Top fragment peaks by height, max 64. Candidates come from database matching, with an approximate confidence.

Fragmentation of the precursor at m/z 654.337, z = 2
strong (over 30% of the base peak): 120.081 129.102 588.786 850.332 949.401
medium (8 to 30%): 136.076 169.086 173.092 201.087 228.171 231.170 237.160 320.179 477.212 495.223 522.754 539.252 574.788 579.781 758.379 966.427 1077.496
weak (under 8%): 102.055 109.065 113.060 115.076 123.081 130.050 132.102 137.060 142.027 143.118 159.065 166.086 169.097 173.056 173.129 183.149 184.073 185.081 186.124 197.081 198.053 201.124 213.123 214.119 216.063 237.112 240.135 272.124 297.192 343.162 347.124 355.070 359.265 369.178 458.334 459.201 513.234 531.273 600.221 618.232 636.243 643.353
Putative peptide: DGFDSRGDVKVI (90%)
PTMs: none; Theoretical neutral mass: 1306.6517 Da; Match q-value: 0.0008; Protein: 26S proteasome regulatory subunit 4 (Psmc1, P62192); Residues: 317-328
Fragment matches: 588.786 b11++ | 949.401 b9 | 120.081 imm. F | 850.332 b8 | 1077.496 b10 | 579.781 b11-H2O++ | 231.170 y2 | 539.252 b10++ | 458.334 y4 | 272.124 int. GDV | 173.056 b2 | 132.102 y1 | 359.265 y3

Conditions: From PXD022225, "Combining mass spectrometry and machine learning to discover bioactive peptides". The sample was sourced from Mus musculus. Sample conditions: material: brain; strain: C57BL/KS; genotype: Lepr db/+; health: lean control; time: age 15 weeks. Proteolytic digestion was not part of the sample preparation. Fragmentation by HCD.